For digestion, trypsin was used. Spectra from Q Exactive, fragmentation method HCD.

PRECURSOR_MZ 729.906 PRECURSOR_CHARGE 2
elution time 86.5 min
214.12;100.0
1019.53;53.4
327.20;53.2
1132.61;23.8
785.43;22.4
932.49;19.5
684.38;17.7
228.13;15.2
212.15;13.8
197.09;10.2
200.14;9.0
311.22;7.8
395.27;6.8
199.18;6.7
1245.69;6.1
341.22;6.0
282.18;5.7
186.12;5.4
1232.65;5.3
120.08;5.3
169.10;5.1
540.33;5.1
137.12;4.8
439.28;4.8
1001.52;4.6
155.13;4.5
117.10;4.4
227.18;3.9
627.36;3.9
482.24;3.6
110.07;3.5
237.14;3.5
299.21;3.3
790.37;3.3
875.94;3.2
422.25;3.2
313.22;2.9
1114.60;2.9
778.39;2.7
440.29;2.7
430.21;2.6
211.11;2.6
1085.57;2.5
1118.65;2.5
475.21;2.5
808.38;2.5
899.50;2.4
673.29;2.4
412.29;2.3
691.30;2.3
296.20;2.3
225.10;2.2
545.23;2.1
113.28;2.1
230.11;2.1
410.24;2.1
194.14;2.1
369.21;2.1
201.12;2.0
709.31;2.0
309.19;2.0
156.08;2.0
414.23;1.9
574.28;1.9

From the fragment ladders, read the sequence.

The neutral mass is 1457.797 Da for the 2+ precursor at m/z 729.906.

Series: y; read from: C-terminus; start: water plus a proton (19.018):
y1 155.13: +136.11 = K(+8.01)
y2 212.15: +57.02 = G
y3 311.22: +99.07 = V
y4 439.28: +128.06 = Q
y5 540.33: +101.05 = T
y6 627.36: +87.03 = S
y7 684.38: +57.02 = G
y8 785.43: +101.05 = T
y9 932.49: +147.06 = F
y10 1019.53: +87.04 = S
y11 1132.61: +113.08 = L/I
y12 1245.69: +113.08 = L/I
MH+ - last y ion: 213.11 = possibly G + R, or N + V

Stepping through the b ions from the N-terminus, beginning from a proton (1.007):
b2 214.12: +213.11 = possibly G + R, or N + V
b3 327.20: +113.08 = L/I
b4 440.29: +113.09 = L/I

These steps get as far as {213.11}LLSFTGSTQVGK[Label:13C(6)15N(2)], leaving the gaps open. Leu and Ile weigh the same, so both are written L.

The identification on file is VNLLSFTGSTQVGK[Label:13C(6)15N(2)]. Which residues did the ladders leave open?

213.11 = VN (calculated 213.111)
Peptide mass: 1457.797 Da (calculated).

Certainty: 0.99
Assigned peaks: y1 155.13 | y2 212.15 | y3 311.22 | y4 439.28 | y5 540.33 | y6 627.36 | y7 684.38 | y8 785.43 | y9 932.49 | y10 1019.53 | y11 1132.61 | y12 1245.69 | b2 214.12 | b3 327.20 | b4 440.29 | y1-H2O 137.12 | y2-H2O 194.14 | y4-NH3 422.25 | y10-H2O 1001.52 | y11-H2O 1114.60 | b2-NH3 197.09 | b3-H2O 309.19 | a2 186.12 | a3 299.21 | a4 412.29 | internal LL-CO 199.18 | internal NL-CO 200.14 | internal LS 201.12 | internal LL 227.18 | internal NL 228.13 | internal TQ 230.11 | internal NLL 341.22 | imm(F) 120.08